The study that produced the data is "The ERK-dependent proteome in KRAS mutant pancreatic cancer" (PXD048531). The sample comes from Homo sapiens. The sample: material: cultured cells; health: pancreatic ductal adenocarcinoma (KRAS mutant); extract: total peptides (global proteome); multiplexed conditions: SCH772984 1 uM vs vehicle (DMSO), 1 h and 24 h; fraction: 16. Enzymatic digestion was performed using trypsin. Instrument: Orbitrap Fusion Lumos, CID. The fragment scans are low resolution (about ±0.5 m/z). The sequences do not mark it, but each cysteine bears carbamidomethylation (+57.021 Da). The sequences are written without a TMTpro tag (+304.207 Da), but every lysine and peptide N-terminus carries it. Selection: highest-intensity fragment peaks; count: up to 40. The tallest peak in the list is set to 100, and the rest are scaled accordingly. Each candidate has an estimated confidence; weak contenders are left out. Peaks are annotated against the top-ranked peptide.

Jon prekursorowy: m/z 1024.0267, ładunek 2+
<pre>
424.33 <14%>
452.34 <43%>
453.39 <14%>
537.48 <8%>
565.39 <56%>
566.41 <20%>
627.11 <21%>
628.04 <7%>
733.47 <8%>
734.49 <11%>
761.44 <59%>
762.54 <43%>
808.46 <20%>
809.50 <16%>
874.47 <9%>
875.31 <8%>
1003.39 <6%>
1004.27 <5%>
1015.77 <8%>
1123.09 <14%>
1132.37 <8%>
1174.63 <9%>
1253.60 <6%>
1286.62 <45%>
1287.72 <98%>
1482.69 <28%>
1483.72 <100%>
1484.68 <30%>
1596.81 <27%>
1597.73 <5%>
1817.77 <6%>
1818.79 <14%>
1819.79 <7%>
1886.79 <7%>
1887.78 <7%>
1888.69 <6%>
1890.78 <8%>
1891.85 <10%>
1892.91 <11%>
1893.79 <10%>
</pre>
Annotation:
ion	m/z
a1	424.33
b1	452.34
b1 M+1	453.39
a2	537.48
b2	565.39
b2 M+1	566.41
y6 or b4	761.44
y7	874.47
y8	1003.39
precursor-17(2+)	1015.77
y9	1132.37
y11	1286.62
y13	1482.69
ID: FLPVPGEELPEECAR
Match confidence: 99%
Mods: only the fixed ones; Chemical formula: C85[13C]7H144N20[15N]2O28S; Intensity explained: 38%; Bond coverage: 6 of 14; Protein: Clustered mitochondria protein homolog (CLUH, O75153); Position in protein: 576-590; Protein's organism: Homo sapiens; Cleavage: one end was not made by the enzyme; Order not shown by the fragments: P3-V4, P5-G6, L9-R15